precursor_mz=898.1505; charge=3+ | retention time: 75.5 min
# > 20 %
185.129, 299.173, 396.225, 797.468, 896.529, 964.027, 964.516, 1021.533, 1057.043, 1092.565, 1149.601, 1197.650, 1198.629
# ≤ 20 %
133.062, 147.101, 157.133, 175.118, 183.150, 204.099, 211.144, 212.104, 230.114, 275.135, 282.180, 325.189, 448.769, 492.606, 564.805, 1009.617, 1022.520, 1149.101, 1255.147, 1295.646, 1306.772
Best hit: LANPIAADMSDMRPSLLPGLLAAAQR 0.90
Mods: none
Calculated mass: 2691.4200 Da
Intensity explained: 75%
From protein: Phenylalanine--tRNA ligase beta subunit (pheT, Q57AD9)
Taxon: Brucella abortus
Measured neutral mass: 2691.430 Da
Ion assignments:
157.133  a2
175.118  y1
183.150  int PI-CO
185.129  b2
211.144  int PI
212.104  int NP
282.180  int PIA
299.173  b3
325.189  int NPI
396.225  b4
448.769  y9++
797.468  y15++
896.529  y9
964.027  y18++
1009.617  y10
1021.533  y19++
1057.043  y20++
1092.565  y21++
1149.101  y22++
1149.601  y22++ M+1
1197.650  y23++
1306.772  y13

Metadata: The sample analysed here came from Brucella abortus. Sample details: strain: 104-M; material: cells. Proteins were digested with trypsin. Tandem mass spectra were obtained on Q Exactive.